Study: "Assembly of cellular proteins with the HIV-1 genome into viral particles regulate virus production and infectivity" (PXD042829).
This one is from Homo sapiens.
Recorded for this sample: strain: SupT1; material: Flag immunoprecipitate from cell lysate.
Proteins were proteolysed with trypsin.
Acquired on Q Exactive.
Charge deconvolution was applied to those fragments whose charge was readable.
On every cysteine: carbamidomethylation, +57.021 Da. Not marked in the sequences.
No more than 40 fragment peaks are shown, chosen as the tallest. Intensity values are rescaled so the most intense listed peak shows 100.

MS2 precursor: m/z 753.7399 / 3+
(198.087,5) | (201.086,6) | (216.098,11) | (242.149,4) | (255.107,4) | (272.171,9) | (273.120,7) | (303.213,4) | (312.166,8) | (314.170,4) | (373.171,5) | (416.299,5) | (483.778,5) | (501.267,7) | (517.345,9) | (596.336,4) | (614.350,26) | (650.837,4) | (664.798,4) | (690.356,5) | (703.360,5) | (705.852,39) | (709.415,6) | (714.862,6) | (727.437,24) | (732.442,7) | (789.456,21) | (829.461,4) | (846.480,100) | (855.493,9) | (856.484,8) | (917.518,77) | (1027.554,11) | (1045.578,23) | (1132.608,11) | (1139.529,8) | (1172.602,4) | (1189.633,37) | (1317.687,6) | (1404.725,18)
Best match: KTAAELLQSQGSQAGGSQTLKR, probability 0.99
Modifications: none
Molecular formula: C93H163N31O34
Intensity explained: 82%
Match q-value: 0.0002
Peak assignments:
- 198.087: QS-H2O internal
- 201.086: AE internal
- 216.098: QS internal
- 242.149: LQ internal
- 255.107: SQG-H2O internal
- 273.120: SQG internal
- 303.213: y2
- 314.170: AEL internal
- 373.171: TAAE internal
- 416.299: y3
- 501.267: b5
- 517.345: y4
- 596.336: b6-H2O
- 614.350: b6
- 650.837: y13-NH3++
- 727.437: b7
- 732.442: y6
- 789.456: y7
- 829.461: y8-NH3
- 846.480: y8
- 855.493: b8
- 917.518: y9
- 1027.554: y10-H2O
- 1045.578: y10
- 1132.608: y11
- 1172.602: y12-NH3
- 1189.633: y12
- 1317.687: y13
- 1404.725: y14